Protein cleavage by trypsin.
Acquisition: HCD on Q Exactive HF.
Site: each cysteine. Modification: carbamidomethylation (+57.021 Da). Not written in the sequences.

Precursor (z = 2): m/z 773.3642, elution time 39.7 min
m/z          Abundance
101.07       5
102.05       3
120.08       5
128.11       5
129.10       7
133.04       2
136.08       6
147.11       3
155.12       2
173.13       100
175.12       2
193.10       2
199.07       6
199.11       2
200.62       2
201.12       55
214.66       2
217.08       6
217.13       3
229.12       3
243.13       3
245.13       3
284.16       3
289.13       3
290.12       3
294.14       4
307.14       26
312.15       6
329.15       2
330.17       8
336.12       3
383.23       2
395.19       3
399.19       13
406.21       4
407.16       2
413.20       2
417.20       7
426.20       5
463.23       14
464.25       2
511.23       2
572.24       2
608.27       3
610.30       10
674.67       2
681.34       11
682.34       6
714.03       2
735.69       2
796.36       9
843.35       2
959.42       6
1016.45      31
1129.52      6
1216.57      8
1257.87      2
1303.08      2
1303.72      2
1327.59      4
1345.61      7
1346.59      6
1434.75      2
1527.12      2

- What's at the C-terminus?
  It is lysine (K).

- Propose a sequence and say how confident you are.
  TVESIGYDAFGVCK
Match probability: 99%

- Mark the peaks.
  147.11 y1, 307.14 y2, 406.21 y3, 463.23 y4, 610.30 y5, 681.34 y6, 796.36 y7, 959.42 y8, 1016.45 y9, 1129.52 y10, 1216.57 y11, 1345.61 y12, 201.12 b2, 330.17 b3, 417.20 b4, 129.10 y1-H2O, 289.13 y2-H2O, 290.12 y2-NH3, 1327.59 y12-H2O, 312.15 b3-H2O, 399.19 b4-H2O, 173.13 a2, 199.07 int. ES-H2O, 217.08 int. ES, 229.12 int. VE, 336.12 int. GYD, 407.16 int. GYDA, 102.05 Imm-E, 120.08 Imm-F, 133.04 Imm-C(cam), 136.08 Imm-Y

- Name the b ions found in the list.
  b2, b3 and b4.

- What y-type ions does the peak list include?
  y1, y2, y3, y4, y5, y6, y7, y8, y9, y10, y11 and y12.

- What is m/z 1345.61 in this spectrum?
  The signal at m/z 1345.61 is annotated y12: the last 12 residues (ESIGYDAFGVCK), charge 1+.

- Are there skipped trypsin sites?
  No.